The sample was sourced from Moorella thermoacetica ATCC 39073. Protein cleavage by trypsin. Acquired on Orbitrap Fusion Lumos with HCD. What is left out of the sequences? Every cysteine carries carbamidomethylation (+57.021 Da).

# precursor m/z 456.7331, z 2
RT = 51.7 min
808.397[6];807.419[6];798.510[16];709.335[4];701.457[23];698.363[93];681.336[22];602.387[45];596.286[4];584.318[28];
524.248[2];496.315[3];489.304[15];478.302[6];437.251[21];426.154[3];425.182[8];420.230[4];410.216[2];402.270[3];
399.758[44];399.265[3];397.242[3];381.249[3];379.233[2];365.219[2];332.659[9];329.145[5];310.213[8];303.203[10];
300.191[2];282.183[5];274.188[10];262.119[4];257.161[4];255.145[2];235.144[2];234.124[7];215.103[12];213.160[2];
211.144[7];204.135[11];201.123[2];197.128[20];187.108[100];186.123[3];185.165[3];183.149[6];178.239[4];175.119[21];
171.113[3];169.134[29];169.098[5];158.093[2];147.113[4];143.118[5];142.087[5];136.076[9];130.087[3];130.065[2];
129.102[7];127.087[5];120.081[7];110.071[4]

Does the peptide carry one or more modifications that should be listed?
Nope.

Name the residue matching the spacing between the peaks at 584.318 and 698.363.
The gap amounts to 114.045; the matching residue is asparagine (N) at residue mass 114.043.

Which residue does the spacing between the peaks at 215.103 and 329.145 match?
Taking the difference yields 114.042, in agreement with asparagine (N), residue mass 114.043.

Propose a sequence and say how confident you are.
DVNFYVR [0.99]

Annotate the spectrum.
120.081: imm. F; 136.076: imm. Y; 158.093: y1-NH3+; 175.119: y1+; 187.108: a2+; 215.103: b2+; 234.124: internal-NF-CO; 257.161: y2-NH3+; 262.119: internal-NF; 274.188: y2+; 329.145: b3+; 425.182: internal-NFY; 437.251: y3+; 524.248: internal-VNFY; 584.318: y4+; 681.336: y5-NH3+; 698.363: y5+
Likely also present: IPVISVVGK/2 at m/z 456.30, with 147.113: y1+; 204.135: y2+; 211.144: b2+; 303.203: y3+; 310.213: b3+; 402.270: y4+; 489.304: y5+; 602.387: y6+; 701.457: y7+; 798.510: y8+